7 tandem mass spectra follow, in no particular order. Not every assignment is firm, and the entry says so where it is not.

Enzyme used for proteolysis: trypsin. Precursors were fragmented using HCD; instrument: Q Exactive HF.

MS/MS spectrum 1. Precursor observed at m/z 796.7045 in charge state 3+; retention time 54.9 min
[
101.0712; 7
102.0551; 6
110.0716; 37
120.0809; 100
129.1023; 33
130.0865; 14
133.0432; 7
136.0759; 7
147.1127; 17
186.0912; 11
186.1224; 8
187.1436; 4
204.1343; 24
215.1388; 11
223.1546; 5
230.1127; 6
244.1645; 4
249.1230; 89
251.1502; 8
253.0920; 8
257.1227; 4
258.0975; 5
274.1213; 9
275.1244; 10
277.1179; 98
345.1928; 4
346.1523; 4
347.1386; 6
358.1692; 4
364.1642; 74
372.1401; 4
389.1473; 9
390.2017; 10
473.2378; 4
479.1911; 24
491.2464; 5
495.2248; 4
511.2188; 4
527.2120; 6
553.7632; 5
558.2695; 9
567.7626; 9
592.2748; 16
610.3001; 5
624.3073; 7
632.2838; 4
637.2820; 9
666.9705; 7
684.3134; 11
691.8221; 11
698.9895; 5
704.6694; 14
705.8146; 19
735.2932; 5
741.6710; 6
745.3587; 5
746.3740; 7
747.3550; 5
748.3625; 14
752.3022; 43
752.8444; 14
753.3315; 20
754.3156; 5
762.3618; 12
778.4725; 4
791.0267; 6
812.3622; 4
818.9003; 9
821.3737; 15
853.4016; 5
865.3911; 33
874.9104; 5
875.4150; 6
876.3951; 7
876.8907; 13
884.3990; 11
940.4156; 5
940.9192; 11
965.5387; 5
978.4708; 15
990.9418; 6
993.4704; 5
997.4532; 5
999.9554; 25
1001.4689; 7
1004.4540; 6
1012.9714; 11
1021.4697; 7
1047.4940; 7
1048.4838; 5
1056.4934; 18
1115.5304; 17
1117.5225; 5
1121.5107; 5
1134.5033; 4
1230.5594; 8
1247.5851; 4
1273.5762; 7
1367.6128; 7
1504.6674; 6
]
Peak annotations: y1 = 147.1127; y2 = 204.1343; y3 = 364.1642; y4 = 479.1911; y5 = 592.2748; y6 = 752.3022; y7 = 865.3911; y8 = 978.4708; y9 = 1115.5304; y9++ = 558.2695; y10 = 1230.5594; y11 = 1367.6128; y11++ = 684.3134; y12 = 1504.6674; y12++ = 752.8444; y13++ = 821.3737; y16++ = 999.9554; y16+++ = 666.9705; y17++ = 1056.4934; y17+++ = 704.6694; b2 = 277.1179; b3 = 390.2017; b4 = 491.2464; b6 = 747.3550; b8 = 1021.4697; b10 = 1273.5762; b10++ = 637.2820; b11++ = 705.8146; b12++ = 762.3618; b13++ = 818.9003; b16++ = 1012.9714; b18++ = 1121.5107; y1-H2O = 129.1023; y1-NH3 = 130.0865; y2-H2O = 186.1224; y3-H2O = 346.1523; y3-NH3 = 347.1386; y13-H2O++ = 812.3622; y14-H2O++ = 876.3951; y14-NH3++ = 876.8907; y15-H2O++ = 940.4156; y15-NH3++ = 940.9192; y16-H2O++ = 990.9418; y17-H2O++ = 1047.4940; b4-H2O = 473.2378; b8-NH3 = 1004.4540; a2 = 249.1230; parent-NH3+++ = 791.0267; int(LT-CO) = 187.1436; int(LT) = 215.1388; int(HL-CO) = 223.1546; int(TQ) = 230.1127; int(HL) = 251.1502; int(HD) = 253.0920; int(QQ) = 257.1227; int(IC(cam)) = 274.1213; int(HH) = 275.1244; int(TQQ) = 358.1692; int(C(cam)LD) = 389.1473; int(HHHD) = 527.2120; Imm-Q = 101.0712; Imm-E = 102.0551; Imm-H = 110.0716; Imm-F = 120.0809; Imm-C(cam) = 133.0432
First choice: FELTQQHHHDHLIC(cam)LDC(cam)GK
Probability correct: 0.99
PTMs: carbamidomethylation on C14 and carbamidomethylation on C17
Calculated monoisotopic mass: 2387.0899 Da
Cleavages seen: 16 of 18
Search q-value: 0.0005
Measured neutral mass: 2387.092 Da
Specificity: one end was not made by the enzyme
Order taken from the database: F1-E2

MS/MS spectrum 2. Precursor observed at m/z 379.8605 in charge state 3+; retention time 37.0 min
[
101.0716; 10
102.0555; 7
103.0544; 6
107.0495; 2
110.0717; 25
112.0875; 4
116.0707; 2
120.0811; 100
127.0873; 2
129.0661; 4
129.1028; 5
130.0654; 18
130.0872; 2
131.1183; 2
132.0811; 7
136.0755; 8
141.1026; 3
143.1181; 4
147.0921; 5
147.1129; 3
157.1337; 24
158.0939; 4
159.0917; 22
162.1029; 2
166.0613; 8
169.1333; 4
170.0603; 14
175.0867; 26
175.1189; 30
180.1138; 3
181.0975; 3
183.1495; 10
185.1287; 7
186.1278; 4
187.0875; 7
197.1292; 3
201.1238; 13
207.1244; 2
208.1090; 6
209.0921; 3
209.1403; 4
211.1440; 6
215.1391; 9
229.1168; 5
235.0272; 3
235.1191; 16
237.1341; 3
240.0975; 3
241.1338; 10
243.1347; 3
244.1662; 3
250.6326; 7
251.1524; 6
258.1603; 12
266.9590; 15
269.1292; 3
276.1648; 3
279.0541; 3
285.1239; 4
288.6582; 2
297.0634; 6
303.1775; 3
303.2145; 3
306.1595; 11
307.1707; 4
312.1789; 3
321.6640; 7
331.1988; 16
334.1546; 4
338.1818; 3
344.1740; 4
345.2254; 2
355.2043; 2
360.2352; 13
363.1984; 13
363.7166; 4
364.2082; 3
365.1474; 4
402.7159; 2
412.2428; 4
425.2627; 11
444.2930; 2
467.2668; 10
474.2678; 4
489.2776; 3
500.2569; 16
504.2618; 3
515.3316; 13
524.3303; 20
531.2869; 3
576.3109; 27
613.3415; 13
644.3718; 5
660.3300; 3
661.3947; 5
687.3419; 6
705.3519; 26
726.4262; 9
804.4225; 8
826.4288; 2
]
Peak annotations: y1 = 175.1189; y2 = 360.2352; y3 = 489.2776; y4 = 576.3109; y4++ = 288.6582; y5 = 705.3519; y6 = 804.4225; y6++ = 402.7159; b2 = 334.1546; y1-NH3 = 158.0939; y5-H2O = 687.3419; y5-H2O++ = 344.1740; a2 = 306.1595; Imm-E = 102.0555; Imm-R-NH3 = 112.0875; Imm-F = 120.0811; Imm-W = 159.0917
First choice: FWVESEK(cam)R
Probability correct: 0.70
Measured neutral mass: 1136.560 Da

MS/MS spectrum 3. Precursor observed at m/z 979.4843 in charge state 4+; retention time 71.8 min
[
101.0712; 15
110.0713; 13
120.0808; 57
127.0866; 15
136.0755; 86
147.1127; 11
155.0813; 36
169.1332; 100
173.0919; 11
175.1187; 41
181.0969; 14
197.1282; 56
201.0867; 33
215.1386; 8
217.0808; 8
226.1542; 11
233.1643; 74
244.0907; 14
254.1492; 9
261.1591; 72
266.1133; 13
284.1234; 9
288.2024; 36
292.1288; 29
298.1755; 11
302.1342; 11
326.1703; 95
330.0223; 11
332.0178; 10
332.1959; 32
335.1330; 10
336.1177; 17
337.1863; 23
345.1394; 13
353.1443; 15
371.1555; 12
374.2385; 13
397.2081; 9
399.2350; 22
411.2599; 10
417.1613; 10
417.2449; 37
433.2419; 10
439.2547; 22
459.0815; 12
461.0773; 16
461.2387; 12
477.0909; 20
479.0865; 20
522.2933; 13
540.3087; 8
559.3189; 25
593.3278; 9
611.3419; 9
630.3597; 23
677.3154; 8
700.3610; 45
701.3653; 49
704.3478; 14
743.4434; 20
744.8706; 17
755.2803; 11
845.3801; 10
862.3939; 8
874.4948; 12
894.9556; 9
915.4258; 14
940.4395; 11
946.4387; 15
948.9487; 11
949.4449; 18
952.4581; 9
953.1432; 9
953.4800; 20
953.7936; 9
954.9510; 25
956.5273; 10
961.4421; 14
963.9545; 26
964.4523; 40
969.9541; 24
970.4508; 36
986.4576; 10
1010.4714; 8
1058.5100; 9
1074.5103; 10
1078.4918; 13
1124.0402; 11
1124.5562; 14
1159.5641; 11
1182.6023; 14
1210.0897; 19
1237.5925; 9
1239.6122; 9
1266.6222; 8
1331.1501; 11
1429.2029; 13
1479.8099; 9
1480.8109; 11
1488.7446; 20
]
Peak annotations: y1 = 147.1127; y3 = 374.2385; y5 = 559.3189; y6 = 630.3597; y7 = 743.4434; y11 = 1182.6023; y16++ = 894.9556; y19++ = 1074.5103; y20++ = 1124.0402; y21++ = 1159.5641; y22++ = 1210.0897; y23++ = 1266.6222; y24++ = 1331.1501; y26++ = 1429.2029; y26+++ = 953.1432; b2 = 261.1591; b3 = 332.1959; b4 = 461.2387; b6 = 677.3154; b8 = 862.3939; b10 = 1058.5100; b12-NH3 = 1237.5925; a2 = 233.1643; a4 = 433.2419; int(GPV) = 254.1492; int(AET-H2O) = 284.1234; int(AET) = 302.1342; int(PVE) = 326.1703; int(TDQ) = 345.1394; int(AETD) = 417.1613; int(PVEI) = 439.2547; int(PVPVE) = 522.2933; int(PVEITA) = 611.3419; Imm-Q = 101.0712; Imm-H = 110.0713; Imm-F = 120.0808; y26+++ isotope = 953.4800
First choice: FLAETDQGPVPVEITAVEDDH(cam)VVVDGNHMLAGQNLK
Probability correct: 0.35
Competing matches: FLAETDQGPVPVEITAVEDDHVVVDGNH(cam)MLAGQNLK, 0.30
Measured neutral mass: 3913.908 Da

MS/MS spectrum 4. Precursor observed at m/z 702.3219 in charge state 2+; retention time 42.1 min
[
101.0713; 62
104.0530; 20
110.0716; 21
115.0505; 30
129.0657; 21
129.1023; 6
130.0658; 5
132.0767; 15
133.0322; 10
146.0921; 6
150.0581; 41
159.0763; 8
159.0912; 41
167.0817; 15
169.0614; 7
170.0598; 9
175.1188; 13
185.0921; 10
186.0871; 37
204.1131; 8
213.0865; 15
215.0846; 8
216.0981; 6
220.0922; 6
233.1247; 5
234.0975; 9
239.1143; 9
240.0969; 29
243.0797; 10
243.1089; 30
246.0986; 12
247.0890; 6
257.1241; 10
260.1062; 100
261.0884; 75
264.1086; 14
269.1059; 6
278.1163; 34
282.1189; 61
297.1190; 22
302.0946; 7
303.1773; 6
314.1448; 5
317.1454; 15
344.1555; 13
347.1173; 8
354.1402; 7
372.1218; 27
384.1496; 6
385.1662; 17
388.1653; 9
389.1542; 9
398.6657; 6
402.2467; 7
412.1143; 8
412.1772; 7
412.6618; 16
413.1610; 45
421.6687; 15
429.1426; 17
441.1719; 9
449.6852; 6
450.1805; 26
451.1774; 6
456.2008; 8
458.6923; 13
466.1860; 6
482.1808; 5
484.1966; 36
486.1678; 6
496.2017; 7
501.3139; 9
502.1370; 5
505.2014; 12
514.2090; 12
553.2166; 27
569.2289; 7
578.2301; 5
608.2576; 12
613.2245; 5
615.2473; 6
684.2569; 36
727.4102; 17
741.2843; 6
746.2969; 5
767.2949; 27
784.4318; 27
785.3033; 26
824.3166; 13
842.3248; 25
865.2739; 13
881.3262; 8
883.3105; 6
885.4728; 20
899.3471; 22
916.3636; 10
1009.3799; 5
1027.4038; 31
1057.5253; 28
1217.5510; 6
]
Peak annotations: y1 = 175.1188; y2 = 303.1773; y3 = 402.2467; y4 = 501.3139; y6 = 727.4102; y7 = 784.4318; y8 = 885.4728; y10 = 1057.5253; y11 = 1217.5510; b2 = 347.1173; Imm-Q = 101.0713; Imm-W = 159.0912
First choice: WC(cam)GDTGPEVVQR
Probability correct: 0.90
PTMs: carbamidomethylation on C2
Calculated monoisotopic mass: 1402.6299 Da
Cleavages seen: 9 of 11
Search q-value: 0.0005
Measured neutral mass: 1402.629 Da
Specificity: one end was not made by the enzyme
Order taken from the database: G3-D4, P7-E8

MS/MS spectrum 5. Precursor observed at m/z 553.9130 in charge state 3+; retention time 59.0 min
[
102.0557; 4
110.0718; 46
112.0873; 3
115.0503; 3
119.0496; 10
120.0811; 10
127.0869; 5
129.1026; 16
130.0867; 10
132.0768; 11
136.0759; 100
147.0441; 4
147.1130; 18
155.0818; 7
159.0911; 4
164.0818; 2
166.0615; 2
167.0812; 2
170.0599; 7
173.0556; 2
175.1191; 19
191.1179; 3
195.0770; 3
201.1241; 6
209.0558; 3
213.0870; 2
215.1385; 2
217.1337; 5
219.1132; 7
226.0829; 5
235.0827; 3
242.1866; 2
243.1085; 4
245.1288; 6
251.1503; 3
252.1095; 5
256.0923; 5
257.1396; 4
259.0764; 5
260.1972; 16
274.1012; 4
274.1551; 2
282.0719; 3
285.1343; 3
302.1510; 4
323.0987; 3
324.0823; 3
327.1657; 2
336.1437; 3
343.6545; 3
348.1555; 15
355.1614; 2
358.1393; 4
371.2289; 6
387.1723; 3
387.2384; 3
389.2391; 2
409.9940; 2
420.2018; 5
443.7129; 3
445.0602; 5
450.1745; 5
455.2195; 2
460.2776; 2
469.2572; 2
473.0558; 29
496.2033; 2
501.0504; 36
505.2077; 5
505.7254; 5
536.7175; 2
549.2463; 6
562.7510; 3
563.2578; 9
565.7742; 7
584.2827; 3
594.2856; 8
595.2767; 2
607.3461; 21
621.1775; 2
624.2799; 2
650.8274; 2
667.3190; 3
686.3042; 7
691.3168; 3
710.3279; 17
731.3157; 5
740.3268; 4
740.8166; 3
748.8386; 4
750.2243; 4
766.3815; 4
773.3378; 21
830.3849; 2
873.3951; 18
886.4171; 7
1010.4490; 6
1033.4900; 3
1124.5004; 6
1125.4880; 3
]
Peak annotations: y1 = 175.1191; y3 = 450.1745; y4 = 563.2578; y5 = 710.3279; y6 = 873.3951; y7 = 1010.4490; y7++ = 505.7254; y8 = 1124.5004; y8++ = 562.7510; y11++ = 691.3168; y12++ = 748.8386; b9++ = 549.2463; y12-NH3++ = 740.3268; int(N(deam)GT-H2O) = 256.0923; int(N(deam)GT) = 274.1012; Imm-H = 110.0718; Imm-R-NH3 = 112.0873; Imm-F = 120.0811; Imm-Y = 136.0759
First choice: YN(deam)GTVNHYFLC(cam)DR
Probability correct: 0.99
PTMs: deamidation on N2 and carbamidomethylation on C11
Calculated monoisotopic mass: 1658.7147 Da
Cleavages seen: 9 of 12
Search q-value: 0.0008
Measured neutral mass: 1658.717 Da
Order taken from the database: G3-V5, C11-D12

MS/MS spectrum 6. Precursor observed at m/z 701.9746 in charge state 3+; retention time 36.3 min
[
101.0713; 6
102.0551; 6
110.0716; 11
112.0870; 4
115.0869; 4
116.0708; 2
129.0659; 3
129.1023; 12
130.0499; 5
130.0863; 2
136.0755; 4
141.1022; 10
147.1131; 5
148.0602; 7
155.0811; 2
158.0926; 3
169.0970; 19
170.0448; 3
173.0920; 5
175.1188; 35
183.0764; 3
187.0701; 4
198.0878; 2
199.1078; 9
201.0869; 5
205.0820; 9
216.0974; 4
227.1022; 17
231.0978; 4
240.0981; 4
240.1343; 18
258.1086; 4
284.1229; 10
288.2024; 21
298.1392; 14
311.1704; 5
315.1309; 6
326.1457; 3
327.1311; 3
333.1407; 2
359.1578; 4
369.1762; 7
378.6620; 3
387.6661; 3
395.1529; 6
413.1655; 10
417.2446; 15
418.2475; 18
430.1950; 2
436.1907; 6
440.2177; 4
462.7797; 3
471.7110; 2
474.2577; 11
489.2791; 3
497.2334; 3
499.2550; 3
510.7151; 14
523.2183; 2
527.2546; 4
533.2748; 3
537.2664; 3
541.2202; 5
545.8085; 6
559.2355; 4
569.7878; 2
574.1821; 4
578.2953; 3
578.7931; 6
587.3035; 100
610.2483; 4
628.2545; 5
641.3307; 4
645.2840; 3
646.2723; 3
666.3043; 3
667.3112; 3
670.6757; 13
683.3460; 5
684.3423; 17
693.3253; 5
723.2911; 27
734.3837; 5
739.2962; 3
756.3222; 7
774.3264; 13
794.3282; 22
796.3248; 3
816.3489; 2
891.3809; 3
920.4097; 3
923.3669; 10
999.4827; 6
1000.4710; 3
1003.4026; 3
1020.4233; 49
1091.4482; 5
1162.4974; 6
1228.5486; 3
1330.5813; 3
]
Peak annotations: y1 = 148.0602; y2 = 205.0820; y3 = 333.1407; y7 = 723.2911; y8 = 794.3282; y9 = 923.3669; y10 = 1020.4233; y12 = 1162.4974; y14 = 1330.5813; b2 = 201.0869; b5 = 559.2355; b6 = 646.2723; b7 = 774.3264; y1-H2O = 130.0499; y2-H2O = 187.0701; y3-H2O = 315.1309; y10-NH3 = 1003.4026; b2-H2O = 183.0764; b3-H2O = 284.1229; b4-H2O = 413.1655; b5-H2O = 541.2202; b6-H2O = 628.2545; b7-H2O = 756.3222; a1 = 102.0551; a2 = 173.0920; int(PAA) = 240.1343; int(APE) = 298.1392; int(PAAA) = 311.1704; int(TEQ) = 359.1578; int(AAPE) = 369.1762; int(ATEQ) = 430.1950; int(PAAAPE) = 537.2664; Imm-Q = 101.0713
First choice: EATEQSQPAAAPEAPAAEQGE with a sodium ion in place of a proton (+21.982 Da); the site is not settled
Probability correct: 0.90
Measured neutral mass: 2102.902 Da

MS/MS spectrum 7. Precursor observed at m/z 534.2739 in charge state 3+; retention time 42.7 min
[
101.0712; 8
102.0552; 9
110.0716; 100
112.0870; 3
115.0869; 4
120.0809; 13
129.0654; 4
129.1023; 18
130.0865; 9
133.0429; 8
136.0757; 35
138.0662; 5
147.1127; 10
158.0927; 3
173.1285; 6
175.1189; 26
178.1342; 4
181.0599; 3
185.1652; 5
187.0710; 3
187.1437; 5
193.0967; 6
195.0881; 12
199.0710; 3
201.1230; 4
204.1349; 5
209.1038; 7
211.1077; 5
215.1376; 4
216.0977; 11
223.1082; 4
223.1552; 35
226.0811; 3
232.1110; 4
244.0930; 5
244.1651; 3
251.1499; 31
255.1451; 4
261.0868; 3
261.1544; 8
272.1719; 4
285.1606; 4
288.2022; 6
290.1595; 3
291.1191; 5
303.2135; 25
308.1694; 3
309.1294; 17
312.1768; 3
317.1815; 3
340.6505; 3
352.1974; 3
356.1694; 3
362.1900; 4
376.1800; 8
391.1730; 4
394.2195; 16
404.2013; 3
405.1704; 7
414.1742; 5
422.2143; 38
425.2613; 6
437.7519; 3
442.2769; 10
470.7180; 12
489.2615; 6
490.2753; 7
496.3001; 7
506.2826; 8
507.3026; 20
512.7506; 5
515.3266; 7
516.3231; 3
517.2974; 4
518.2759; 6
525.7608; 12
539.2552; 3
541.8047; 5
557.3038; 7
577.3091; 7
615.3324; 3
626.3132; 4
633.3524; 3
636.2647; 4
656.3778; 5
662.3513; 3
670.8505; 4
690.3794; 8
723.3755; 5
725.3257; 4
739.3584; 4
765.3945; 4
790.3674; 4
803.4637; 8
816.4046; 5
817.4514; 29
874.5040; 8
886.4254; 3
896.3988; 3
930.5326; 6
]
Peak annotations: y1 = 175.1189; y2 = 312.1768; y3 = 425.2613; y4 = 496.3001; y5 = 633.3524; y5++ = 317.1815; y6 = 690.3794; y7 = 803.4637; y8 = 874.5040; y8++ = 437.7519; y9++ = 506.2826; y10++ = 541.8047; y11++ = 615.3324; b2 = 244.0930; y1-NH3 = 158.0927; y12-NH3++ = 670.8505; b2-H2O = 226.0811; b7-NH3++ = 391.1730; a2 = 216.0977; int(LGH) = 308.1694; int(FAH) = 356.1694; Imm-Q = 101.0712; Imm-E = 102.0552; Imm-H = 110.0716; Imm-R-NH3 = 112.0870; Imm-F = 120.0809
First choice: NEQFAHALGHALHR
Probability correct: 0.99
PTMs: none
Calculated monoisotopic mass: 1599.8019 Da
Cleavages seen: 12 of 13
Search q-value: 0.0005
Measured neutral mass: 1599.800 Da
Order taken from the database: N1-E2